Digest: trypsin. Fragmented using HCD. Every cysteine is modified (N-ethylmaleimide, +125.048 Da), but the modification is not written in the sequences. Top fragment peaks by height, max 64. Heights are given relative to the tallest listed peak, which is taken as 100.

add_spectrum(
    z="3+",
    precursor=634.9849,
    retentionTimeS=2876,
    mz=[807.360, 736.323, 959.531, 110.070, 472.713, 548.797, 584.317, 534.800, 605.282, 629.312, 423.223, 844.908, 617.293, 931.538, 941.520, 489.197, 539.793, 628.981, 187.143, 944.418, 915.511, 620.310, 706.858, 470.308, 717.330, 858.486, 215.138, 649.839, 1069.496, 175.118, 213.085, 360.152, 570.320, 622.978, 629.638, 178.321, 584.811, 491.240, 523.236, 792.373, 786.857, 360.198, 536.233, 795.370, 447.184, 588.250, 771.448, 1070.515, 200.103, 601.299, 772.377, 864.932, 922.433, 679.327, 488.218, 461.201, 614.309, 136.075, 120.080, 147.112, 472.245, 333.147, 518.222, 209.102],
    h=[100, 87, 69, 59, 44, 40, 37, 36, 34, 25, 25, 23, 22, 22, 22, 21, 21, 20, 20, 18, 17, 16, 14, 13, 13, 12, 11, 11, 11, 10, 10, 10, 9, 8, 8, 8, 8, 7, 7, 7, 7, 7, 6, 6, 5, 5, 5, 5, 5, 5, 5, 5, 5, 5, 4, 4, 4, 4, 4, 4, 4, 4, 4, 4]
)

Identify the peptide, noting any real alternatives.
1) TLVRPGFSTHAMNMGQR (very strong)

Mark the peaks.
110.070 -> imm. H, 120.080 -> imm. F, 175.118 -> y1, 187.143 -> a2, 209.102 -> internal HA, 215.138 -> b2, 360.152 -> y6-NH3^2, 360.198 -> y3, 470.308 -> b4, 472.713 -> y8^2, 491.240 -> y4, 523.236 -> y9^2, 539.793 -> b10-H2O^2, 548.797 -> b10^2, 584.317 -> b11^2, 588.250 -> y5-NH3, 601.299 -> y16^3, 605.282 -> y5, 628.981 -> prec-H2O^3, 629.312 -> prec-NH3^3, 649.839 -> b12^2, 706.858 -> b13^2, 717.330 -> y13^2, 736.323 -> y6, 771.448 -> b7, 772.377 -> b14^2, 786.857 -> y14-NH3^2, 792.373 -> b15-NH3^2, 795.370 -> y14^2, 807.360 -> y7, 844.908 -> y15^2, 858.486 -> b8, 931.538 -> a9, 941.520 -> b9-H2O, 944.418 -> y8, 959.531 -> b9